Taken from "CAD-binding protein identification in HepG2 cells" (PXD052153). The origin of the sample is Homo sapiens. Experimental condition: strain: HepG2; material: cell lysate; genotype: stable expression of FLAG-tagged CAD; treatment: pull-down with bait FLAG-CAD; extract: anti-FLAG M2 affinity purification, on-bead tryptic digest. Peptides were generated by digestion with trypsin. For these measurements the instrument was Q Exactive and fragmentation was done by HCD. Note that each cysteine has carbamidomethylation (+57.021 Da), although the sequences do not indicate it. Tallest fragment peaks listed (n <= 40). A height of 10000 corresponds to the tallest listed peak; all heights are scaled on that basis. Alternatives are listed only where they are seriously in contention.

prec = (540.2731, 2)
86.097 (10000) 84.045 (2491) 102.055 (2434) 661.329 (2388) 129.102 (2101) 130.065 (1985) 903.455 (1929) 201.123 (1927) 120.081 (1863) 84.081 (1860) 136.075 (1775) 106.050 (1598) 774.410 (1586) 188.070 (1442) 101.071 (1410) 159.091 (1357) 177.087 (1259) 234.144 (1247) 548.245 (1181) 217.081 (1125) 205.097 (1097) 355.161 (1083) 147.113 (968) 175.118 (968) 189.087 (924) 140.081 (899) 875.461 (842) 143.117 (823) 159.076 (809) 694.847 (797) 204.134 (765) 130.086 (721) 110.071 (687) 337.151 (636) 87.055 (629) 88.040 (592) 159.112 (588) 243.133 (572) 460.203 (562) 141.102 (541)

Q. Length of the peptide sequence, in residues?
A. 9 residues long.

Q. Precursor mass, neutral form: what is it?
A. Take the m/z, subtract 1.00728, multiply what remains by 2, and you get 1078.532 Da.

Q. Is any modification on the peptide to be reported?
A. No modification to report.

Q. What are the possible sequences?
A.
1. RFDEILEAS, probability 95%

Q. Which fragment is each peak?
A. 86.097 -> L/I immonium, 84.045 -> E-H2O immonium, 102.055 -> E immonium, 661.329 -> b5+, 903.455 -> b7+, 120.081 -> F immonium, 106.050 -> y1+, 774.410 -> b6+, 177.087 -> y2+, 548.245 -> b4+, 875.461 -> a7+, 159.076 -> y2-H2O+, 88.040 -> y1-H2O+

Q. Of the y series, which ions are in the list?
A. y1 and y2.

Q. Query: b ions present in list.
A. b4, b5, b6 and b7.

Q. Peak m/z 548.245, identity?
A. m/z 548.245 is identified as b4+, representing the first 4 residues (RFDE), charge 1+.

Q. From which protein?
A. Pyruvate kinase PKM (PKM, P14618), residues 279 to 287.